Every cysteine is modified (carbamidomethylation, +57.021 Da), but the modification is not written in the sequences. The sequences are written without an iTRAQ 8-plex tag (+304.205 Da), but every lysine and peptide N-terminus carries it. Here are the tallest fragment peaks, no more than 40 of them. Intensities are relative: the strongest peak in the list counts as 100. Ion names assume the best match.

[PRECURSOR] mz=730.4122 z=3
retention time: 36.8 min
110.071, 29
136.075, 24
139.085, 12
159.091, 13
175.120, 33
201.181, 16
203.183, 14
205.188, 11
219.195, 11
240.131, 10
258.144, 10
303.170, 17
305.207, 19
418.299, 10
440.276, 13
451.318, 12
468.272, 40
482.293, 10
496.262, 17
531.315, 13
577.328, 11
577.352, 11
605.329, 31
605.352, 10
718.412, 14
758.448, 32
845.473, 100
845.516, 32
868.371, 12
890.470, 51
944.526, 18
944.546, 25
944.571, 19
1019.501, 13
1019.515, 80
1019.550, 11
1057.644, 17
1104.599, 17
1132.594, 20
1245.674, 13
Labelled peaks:
m/z 175.120: y1 +R
m/z 531.315: y5
m/z 758.448: y8 +GGI
m/z 845.473: y9 +S
m/z 944.546: y10 +V
m/z 1057.644: y11 +L
m/z 468.272: b1 +Y
m/z 605.329: b2 +H
m/z 303.170: b2++
m/z 718.412: b3 +I
m/z 890.470: b5 +GD
m/z 1019.515: b6 +E
m/z 1132.594: b7 +I
m/z 1245.674: b8 +L
m/z 577.352: y12-NH3++
m/z 440.276: a1
m/z 577.328: a2
m/z 1104.599: a7
m/z 240.131: int IGS-H2O
m/z 258.144: int IGS
m/z 110.071: Imm-H
m/z 136.075: Imm-Y
Potential peptides:
#1 YHIGDEILVSGGIGSLVR, near certain
Elemental formula: C91[13C]7H161N26[15N]O29
Monoisotopic mass: 2188.2159 Da
Intensity explained: 70%
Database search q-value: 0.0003
Protein: Transforming growth factor-beta-induced protein ig-h3 (TGFBI, A0ABI7XWC1)
Residues: 571-588
Organism: Felis catus
Precursor neutral mass: 2188.215 Da

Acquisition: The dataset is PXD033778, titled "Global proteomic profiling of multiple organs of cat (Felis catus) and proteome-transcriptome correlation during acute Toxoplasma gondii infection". Taxonomy: Felis catus. Sample details: time: 7 days post-infection. The peptides come from proteins digested with trypsin. Spectra were acquired on TripleTOF 5600.